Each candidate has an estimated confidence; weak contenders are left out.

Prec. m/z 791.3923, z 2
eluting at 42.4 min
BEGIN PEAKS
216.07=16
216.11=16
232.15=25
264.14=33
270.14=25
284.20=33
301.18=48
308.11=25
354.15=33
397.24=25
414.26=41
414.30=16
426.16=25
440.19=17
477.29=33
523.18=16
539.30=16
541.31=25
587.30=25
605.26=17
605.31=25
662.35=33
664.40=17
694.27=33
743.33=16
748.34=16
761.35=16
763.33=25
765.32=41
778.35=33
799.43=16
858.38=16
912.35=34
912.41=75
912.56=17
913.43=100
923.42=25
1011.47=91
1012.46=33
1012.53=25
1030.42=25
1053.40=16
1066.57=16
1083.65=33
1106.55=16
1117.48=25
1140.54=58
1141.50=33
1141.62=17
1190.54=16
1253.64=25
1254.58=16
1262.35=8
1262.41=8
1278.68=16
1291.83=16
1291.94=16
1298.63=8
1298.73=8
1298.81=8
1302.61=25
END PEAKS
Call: GGTLLEVFC(cam)ELMGR
Reliability: 99%
Other possibilities: nothing close
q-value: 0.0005
From protein: pyruvate dehydrogenase (acetyl-transferring) (COLO4_36275, A0A1R3GA95)
Observed mass: 1580.770 Da
Residues whose order the peaks leave open: G1-T3, L11-R14
Marked peaks: b3+ = 216.11, y5-H2O+ = 587.30, y5+ = 605.31, y6-NH3+ = 748.34, y6+ = 765.32, b8-H2O+ = 799.43, y7+ = 912.41, y8+ = 1011.47, b10+ = 1106.55, y9+ = 1140.54, y10+ = 1253.64

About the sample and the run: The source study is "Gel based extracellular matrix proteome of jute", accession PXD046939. Species: Corchorus olitorius. Conditions of this sample: strain: O-4; material: seedling. enzyme=trypsin. These spectra were measured on TripleTOF 6600.